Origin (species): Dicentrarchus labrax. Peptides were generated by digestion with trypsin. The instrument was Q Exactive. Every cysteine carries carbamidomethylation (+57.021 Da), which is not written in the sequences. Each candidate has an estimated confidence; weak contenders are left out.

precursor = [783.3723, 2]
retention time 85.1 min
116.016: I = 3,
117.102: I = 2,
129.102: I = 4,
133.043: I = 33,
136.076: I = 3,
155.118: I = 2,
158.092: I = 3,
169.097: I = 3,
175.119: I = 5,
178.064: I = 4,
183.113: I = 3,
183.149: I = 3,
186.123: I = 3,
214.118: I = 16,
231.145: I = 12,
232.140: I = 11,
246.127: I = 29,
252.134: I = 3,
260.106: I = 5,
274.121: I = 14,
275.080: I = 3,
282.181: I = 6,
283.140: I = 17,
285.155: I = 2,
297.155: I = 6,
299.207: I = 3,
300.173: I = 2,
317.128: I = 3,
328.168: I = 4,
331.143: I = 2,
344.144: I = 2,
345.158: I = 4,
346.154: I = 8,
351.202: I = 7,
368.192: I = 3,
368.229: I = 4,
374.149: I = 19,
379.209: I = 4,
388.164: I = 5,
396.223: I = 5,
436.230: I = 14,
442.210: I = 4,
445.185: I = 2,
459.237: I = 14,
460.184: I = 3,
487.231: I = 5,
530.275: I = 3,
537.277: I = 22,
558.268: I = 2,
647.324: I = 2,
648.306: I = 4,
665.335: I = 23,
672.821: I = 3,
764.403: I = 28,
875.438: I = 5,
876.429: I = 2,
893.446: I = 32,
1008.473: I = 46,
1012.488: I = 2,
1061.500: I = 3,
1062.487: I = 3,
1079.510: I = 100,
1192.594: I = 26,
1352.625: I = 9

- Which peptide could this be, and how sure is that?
  - GGVCIADEVQTGFGR	high, 99%

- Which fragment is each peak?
  133.043 (imm. C(cam)), 158.092 (y1-NH3), 175.119 (y1), 186.123 (a3), 214.118 (b3), 232.140 (y2), 246.127 (int CI-CO), 260.106 (int VC), 274.121 (int CI), 317.128 (int GVC), 344.144 (int DEV), 345.158 (int CIA), 346.154 (a4), 374.149 (b4), 379.209 (y3), 436.230 (y4), 459.237 (a5), 460.184 (int CIAD), 487.231 (b5), 530.275 (a6), 537.277 (y5), 558.268 (b6), 647.324 (y6-H2O), 648.306 (y6-NH3), 665.335 (y6), 764.403 (y7), 875.438 (y8-H2O), 893.446 (y8), 1008.473 (y9), 1061.500 (y10-H2O), 1062.487 (y10-NH3), 1079.510 (y10), 1192.594 (y11), 1352.625 (y12)

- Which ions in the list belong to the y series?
  y1, y2, y3, y4, y5, y6, y7, y8, y9, y10, y11 and y12.

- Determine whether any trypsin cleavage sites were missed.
  None present.

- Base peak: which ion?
  Peak at m/z 1079.510, assigned y10: the last 10 residues (ADEVQTGFGR), charge 1+.

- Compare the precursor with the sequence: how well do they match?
  The calculated value is m/z 783.3725, and the resulting error is -0.2 ppm.